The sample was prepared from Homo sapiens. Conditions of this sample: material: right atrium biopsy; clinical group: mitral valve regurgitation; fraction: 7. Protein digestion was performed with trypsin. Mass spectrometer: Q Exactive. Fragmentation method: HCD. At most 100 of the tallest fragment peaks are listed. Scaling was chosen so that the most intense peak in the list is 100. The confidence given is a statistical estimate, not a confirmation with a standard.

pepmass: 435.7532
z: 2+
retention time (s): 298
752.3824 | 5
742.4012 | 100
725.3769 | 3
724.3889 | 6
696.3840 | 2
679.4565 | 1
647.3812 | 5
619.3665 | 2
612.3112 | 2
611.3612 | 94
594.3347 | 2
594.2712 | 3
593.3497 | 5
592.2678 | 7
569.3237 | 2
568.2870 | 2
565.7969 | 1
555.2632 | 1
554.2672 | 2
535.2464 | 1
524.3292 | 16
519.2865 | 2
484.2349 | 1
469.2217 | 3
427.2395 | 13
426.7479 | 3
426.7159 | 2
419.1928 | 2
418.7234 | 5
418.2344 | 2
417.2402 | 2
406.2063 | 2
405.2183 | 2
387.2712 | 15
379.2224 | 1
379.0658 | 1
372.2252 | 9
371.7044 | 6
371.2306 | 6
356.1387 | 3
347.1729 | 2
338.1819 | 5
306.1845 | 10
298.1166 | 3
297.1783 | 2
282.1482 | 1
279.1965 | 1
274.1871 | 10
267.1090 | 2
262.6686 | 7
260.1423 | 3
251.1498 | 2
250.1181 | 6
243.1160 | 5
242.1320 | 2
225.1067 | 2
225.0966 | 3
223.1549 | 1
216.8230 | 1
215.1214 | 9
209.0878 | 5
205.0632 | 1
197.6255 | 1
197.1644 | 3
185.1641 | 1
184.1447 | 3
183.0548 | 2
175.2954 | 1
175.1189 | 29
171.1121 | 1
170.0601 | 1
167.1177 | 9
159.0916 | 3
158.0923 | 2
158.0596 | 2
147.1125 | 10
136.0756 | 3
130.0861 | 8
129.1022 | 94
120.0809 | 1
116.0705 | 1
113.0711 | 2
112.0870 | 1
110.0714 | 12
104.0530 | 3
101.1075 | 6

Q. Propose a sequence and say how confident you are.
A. KMSHIVR [almost certain, 99%]

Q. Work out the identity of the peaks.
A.
- a1, 101.11
- imm. M, 104.05
- imm. H, 110.07
- imm. R-NH3, 112.09
- y1-NH3, 158.09
- y1, 175.12
- internal-HI-CO, 223.15
- internal-SH, 225.10
- b2-H2O, 242.13
- b2-NH3, 243.12
- internal-HI, 251.15
- b2, 260.14
- y4++, 262.67
- y2, 274.19
- y5-H2O++, 297.18
- y5++, 306.18
- internal-SHI, 338.18
- b3, 347.17
- internal-MSH, 356.14
- y6++, 371.70
- y3, 387.27
- precursor-H2O++, 426.75
- precursor-NH3++, 427.24
- internal-MSHI, 469.22
- b4, 484.23
- y4, 524.33
- y5-H2O, 593.35
- y5-NH3, 594.33
- y5, 611.36
- b6, 696.38
- y6-H2O, 724.39
- y6-NH3, 725.38
- y6, 742.40

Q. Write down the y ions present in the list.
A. y1, y2, y3, y4, y5 and y6.